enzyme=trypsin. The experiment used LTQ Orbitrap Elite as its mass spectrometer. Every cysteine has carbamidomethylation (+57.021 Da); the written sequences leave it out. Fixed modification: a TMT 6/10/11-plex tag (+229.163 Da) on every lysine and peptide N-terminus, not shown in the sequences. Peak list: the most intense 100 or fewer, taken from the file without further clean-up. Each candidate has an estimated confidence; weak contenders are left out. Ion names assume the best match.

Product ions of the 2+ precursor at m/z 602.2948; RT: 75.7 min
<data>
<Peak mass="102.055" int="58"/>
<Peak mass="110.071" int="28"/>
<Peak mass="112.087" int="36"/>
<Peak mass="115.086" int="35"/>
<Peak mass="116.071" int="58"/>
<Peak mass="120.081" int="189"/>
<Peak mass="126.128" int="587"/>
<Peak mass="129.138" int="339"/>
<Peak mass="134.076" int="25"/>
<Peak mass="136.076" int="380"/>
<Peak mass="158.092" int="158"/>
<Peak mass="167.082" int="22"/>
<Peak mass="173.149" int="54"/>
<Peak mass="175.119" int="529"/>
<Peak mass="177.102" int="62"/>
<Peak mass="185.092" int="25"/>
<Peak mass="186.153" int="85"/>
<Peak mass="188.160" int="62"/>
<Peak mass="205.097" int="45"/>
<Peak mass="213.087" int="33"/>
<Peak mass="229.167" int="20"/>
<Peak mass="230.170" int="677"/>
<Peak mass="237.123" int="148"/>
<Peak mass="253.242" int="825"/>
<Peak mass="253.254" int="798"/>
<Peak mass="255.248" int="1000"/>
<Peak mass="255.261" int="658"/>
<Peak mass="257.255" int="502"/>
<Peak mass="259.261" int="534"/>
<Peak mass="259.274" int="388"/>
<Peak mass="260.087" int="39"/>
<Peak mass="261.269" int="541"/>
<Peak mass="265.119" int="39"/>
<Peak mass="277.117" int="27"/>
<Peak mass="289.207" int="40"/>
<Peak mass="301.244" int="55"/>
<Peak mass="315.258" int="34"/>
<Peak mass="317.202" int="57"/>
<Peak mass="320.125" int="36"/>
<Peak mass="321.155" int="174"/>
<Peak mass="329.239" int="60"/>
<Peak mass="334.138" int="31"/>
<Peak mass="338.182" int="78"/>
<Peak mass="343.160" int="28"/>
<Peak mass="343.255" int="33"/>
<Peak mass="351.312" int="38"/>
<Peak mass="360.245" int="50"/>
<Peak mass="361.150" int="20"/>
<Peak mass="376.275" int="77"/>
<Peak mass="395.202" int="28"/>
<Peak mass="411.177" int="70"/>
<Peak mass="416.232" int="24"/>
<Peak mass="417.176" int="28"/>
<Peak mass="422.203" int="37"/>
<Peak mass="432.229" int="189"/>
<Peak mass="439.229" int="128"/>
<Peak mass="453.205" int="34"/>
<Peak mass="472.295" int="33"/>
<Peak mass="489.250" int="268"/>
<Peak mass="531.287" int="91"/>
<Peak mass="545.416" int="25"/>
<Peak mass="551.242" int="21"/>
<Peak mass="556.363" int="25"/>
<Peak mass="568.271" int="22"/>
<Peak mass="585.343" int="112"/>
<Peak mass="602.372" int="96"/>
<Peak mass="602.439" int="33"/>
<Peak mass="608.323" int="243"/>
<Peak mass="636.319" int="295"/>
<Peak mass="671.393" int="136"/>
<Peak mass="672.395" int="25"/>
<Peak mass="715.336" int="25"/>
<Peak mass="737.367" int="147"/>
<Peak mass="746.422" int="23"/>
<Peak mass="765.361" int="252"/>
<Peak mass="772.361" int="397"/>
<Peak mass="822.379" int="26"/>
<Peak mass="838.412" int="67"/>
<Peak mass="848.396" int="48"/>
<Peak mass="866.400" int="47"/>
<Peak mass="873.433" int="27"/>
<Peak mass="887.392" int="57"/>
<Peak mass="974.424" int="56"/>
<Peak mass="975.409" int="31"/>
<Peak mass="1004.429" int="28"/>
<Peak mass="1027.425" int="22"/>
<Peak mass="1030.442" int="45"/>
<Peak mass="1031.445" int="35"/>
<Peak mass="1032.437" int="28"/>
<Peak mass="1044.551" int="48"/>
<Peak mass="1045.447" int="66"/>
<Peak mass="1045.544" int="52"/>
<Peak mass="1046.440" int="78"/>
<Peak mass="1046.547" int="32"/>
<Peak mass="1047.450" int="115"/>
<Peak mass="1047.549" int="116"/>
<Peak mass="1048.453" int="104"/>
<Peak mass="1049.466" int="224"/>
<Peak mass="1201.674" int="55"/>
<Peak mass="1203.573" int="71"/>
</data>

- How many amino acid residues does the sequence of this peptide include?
  The peptide is 8 residues long.

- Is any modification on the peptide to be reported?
  No, none to report.

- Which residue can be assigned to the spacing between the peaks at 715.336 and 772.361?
  Gap: 57.025 | Match: glycine (G) | Residue mass: 57.021

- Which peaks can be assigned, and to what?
  - y1, 175.12
- y2, 338.18
- y3, 439.23
- y4, 568.27
- y5, 715.34
- y6, 772.36
- y7, 887.39
- b1, 317.20
- b2, 432.23
- b3, 489.25
- b4, 636.32
- b5, 765.36
- b6, 866.40
- y1-17, 158.09
- y2-17, 321.16
- y3-17, 422.20
- y4-17, 551.24
- b6-18, 848.40
- a1, 289.21
- a4, 608.32
- a5, 737.37
- a6, 838.41
- DGF internal, 320.13
- GFE internal, 334.14
- imm. E, 102.06
- imm. R-17, 112.09
- imm. F, 120.08
- imm. Y, 136.08
- whole tag, 230.17
- tag reporter, 126.13
- tag reporter, 129.14

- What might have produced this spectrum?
  SDGFETYR
Estimated probability: 99%

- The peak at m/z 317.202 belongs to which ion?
  The ion at m/z 317.202 is b1, corresponding to the first residue (S), charge 1+.

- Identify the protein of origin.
  DNA sliding clamp PCNA (MGAL_10B035021, A0A8B6DWP9), residues 54 to 61.

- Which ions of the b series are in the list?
  b1, b2, b3, b4, b5 and b6.

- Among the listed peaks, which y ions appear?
  y1, y2, y3, y4, y5, y6 and y7.